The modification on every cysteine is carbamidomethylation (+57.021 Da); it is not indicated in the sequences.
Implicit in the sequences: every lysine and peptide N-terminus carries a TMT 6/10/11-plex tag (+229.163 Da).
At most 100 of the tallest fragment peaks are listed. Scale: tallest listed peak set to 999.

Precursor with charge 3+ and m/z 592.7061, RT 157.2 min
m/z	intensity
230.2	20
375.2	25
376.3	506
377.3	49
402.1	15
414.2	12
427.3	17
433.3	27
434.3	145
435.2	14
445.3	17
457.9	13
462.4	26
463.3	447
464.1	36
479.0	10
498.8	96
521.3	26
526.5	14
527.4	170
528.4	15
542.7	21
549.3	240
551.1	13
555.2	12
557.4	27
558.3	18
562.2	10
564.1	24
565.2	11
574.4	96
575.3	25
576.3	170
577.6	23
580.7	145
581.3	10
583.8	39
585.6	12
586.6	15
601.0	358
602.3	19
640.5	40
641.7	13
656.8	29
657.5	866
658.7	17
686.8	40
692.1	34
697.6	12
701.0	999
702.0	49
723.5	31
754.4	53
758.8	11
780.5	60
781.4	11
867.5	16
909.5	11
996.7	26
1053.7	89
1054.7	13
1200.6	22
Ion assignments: 376.3 [y1]; 463.3 [y2]; 576.3 [y3]; 723.5 [y4]; 780.5 [y5]; 909.5 [y6]; 640.5 [b4]; 754.4 [b6]; 434.3 [b7++]; 996.7 [b8]; 498.8 [b8++]; 1053.7 [b9]; 1200.6 [b10]; 601.0 [b10++]; 657.5 [b11++]; 701.0 [b12++]; 692.1 [b12-H2O++]; 527.4 [b3 or b9++]; 377.3 [y1 iso1]; 464.1 [y2 iso1]; 781.4 [y5 iso1]; 1054.7 [b9 iso1]
First choice: LALIGGLEGFLSK (confident, 99%)
Elemental formula: C78[13C]8H144N16[15N]2O21; Theoretical neutral mass: 1775.0963 Da; Precursor mass error: +0.1 ppm; Intensity explained: 78%; Backbone bonds with an ion: 8 of 12; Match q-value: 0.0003; Source protein: Pentatricopeptide repeat-containing protein 1, mitochondrial (PTCD1, O75127); Location: 465-477; Taxon: Homo sapiens; Order not fixed by the main ion series: L1-I4

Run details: The sample is from Homo sapiens. Sample conditions: fraction: 18. Enzymatic digestion was performed using trypsin. The instrument was Orbitrap Fusion Lumos, and the fragmentation method was CID. Fragment tolerance: 0.5 m/z.